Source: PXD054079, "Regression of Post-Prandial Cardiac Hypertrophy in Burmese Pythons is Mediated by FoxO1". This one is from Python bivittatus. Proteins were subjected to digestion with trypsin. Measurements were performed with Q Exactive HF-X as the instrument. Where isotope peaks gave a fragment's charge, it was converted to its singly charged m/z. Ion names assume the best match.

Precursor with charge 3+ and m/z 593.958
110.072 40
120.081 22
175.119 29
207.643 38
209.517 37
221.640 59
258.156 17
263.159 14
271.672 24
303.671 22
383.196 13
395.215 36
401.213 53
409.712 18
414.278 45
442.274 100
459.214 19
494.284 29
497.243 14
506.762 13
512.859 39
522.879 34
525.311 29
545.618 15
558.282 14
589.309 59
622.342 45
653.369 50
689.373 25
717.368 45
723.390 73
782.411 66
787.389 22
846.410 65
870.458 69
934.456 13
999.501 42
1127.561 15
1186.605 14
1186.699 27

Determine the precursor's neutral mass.
The m/z less the proton mass (1.00728), all multiplied by 3, is 1778.852 Da.

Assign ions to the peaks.
110.072 [immonium H]; 120.081 [immonium F]; 175.119 [y1]; 221.640 [b1(2+)]; 258.156 [y2-CH4SO]; 395.215 [y3-CH4SO]; 414.278 [a1]; 442.274 [b1]; 459.214 [y3]; 494.284 [y4-CH4SO]; 497.243 [b5(2+)]; 525.311 [b2-CH4SO]; 558.282 [y4]; 589.309 [b2]; 622.342 [y5-CH4SO]; 653.369 [b3-CH4SO]; 689.373 [a3]; 717.368 [b3]; 723.390 [y6-CH4SO]; 782.411 [b4-CH4SO]; 787.389 [y6]; 846.410 [b4]; 870.458 [y7-CH4SO]; 934.456 [y7]; 999.501 [y8-CH4SO]; 1127.561 [y9-CH4SO]

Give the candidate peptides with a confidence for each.
[TMTpro]-HM[Oxidation]QEFTQVHM[Oxidation]R
How sure: confident
Alternative assignments: n/a